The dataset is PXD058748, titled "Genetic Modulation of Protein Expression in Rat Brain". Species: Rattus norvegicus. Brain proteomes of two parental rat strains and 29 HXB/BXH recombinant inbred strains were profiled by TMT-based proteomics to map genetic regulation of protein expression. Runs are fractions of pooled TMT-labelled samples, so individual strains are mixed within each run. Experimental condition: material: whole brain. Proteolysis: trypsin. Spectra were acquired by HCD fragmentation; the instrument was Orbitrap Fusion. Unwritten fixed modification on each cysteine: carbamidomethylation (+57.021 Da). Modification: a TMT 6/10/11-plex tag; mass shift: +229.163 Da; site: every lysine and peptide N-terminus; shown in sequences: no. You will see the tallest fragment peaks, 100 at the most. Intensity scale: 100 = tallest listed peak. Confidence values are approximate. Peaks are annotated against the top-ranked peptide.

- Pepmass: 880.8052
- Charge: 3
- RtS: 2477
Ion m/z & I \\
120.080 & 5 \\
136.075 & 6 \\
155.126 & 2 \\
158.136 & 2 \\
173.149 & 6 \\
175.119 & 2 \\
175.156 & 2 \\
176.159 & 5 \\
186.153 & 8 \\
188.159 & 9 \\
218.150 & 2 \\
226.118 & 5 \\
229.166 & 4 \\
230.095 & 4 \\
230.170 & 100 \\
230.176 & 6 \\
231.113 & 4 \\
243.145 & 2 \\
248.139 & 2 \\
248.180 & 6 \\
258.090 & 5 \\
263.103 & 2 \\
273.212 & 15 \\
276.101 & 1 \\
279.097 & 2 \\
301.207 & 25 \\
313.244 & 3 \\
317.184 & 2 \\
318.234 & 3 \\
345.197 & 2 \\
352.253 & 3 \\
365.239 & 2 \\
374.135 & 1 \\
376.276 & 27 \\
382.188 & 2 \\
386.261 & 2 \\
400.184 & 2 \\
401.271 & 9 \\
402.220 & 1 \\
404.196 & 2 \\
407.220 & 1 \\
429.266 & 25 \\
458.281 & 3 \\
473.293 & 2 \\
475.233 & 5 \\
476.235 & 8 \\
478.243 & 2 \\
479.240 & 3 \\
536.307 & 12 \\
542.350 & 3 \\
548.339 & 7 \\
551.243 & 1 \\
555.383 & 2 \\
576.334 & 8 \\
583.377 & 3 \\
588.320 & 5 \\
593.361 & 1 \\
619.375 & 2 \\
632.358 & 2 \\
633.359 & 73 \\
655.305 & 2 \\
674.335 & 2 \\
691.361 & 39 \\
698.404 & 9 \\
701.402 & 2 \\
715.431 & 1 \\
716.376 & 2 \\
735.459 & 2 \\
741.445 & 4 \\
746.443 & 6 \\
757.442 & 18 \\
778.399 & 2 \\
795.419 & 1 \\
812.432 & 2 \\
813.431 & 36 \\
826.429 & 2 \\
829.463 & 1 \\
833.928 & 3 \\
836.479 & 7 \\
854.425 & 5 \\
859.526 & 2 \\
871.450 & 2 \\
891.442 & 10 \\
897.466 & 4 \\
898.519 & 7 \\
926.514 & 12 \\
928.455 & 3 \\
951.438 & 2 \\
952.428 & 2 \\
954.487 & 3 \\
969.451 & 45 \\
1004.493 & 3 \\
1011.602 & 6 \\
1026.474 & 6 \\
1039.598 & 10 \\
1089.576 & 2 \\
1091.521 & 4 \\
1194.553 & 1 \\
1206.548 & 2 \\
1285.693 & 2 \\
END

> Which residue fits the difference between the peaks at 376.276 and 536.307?
Peak-to-peak difference 160.031; matches cysteine (C) with carbamidomethylation, residue mass 160.031.

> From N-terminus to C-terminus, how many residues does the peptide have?
Residue count: 16.

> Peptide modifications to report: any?
No, nothing to report.

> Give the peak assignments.
- whole tag, 230.170
- y3, 633.359
- b6, 969.451
- b4, 691.361
- int. PQKDD, 813.431
- y1, 376.276
- b2, 429.266
- b1, 301.207
- a1, 273.212
- int. PQKDDL, 926.514
- y2, 536.307
- b11^2, 891.442
- a2, 401.271
- int. DPQK, 698.404
- b3, 576.334
- y10^2, 836.479
- a3, 548.339
- imm. Y, 136.075
- y4, 746.443
- imm. F, 120.080
- int. PC, 258.090
- b5, 854.425
- int. KDD, 588.320
- int. PQ, 226.118
- int. PC-28, 230.095
- int. PQK, 583.377
- b10^2, 833.928
- b6-17, 952.428
- y5, 859.526
- a5, 826.429
- b6-18, 951.438
- int. QKDD, 716.376
- int. KD, 473.293
- int. KDDL, 701.402
- int. DY, 279.097
- b4-17, 674.335
- y3^2, 317.184
- y7, 1089.576
- int. FD, 263.103
- b8, 1194.553

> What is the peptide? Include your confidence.
AQFDYDPQKDDLIPCK [99%]